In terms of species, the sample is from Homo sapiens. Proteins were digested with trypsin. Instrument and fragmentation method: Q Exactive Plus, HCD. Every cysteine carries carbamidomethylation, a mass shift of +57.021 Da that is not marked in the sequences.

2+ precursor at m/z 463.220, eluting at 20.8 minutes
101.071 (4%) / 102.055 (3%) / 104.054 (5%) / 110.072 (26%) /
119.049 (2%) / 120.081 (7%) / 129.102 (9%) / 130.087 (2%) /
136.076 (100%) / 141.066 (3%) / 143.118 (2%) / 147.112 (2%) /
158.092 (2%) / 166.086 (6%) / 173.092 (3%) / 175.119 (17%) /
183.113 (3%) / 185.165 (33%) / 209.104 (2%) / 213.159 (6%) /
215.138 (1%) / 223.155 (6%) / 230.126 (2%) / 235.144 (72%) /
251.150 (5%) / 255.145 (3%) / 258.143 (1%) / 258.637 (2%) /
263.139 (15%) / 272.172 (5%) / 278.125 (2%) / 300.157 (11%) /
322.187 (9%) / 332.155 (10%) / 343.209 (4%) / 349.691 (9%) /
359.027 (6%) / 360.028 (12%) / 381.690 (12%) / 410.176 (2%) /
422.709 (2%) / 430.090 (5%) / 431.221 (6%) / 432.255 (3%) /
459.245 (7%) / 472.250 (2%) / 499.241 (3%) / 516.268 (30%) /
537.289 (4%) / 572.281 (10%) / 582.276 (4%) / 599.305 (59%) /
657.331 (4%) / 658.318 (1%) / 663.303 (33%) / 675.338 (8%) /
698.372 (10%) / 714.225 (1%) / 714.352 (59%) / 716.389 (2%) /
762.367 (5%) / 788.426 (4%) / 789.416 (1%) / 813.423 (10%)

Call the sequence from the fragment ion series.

Given a precursor m/z of 463.220 and a charge of 2+, the neutral mass equals 924.425 Da.

The y series goes from the C-terminus, and its starting value is water plus a proton (19.018):
y1 175.119: +156.101 = R
y2 322.187: +147.068 = F
y3 459.245: +137.058 = H
y4 516.268: +57.023 = G
y5 663.303: +147.035 = M(+15.99)
y6 762.367: +99.064 = V
MH+ minus the last y ion: 163.07 = Y

Take a proton (1.007) as the start and read the b series from the N-terminus:
b2 263.139: +262.132 = perhaps V + Y (order unknown)
b3 410.176: +147.037 = M(+15.99)

Assigned peptide YVM[Oxidation]GHFR, theoretical mass 924.428 Da.

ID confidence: 0.99
Matched peaks:
mz,ion
104.054,imm. M
110.072,imm. H
120.081,imm. F
136.076,imm. Y
158.092,y(1)-NH3
175.119,y(1)
235.144,a(2)
258.637,y(4) 2+
263.139,b(2)
300.157,y(5)-CH4SO 2+
322.187,y(2)
332.155,y(5) 2+
349.691,y(6)-CH4SO 2+
381.690,y(6) 2+
410.176,b(3)
431.221,precursor-CH4SO 2+
459.245,y(3)
499.241,y(4)-NH3
516.268,y(4)
599.305,y(5)-CH4SO
663.303,y(5)
698.372,y(6)-CH4SO
762.367,y(6)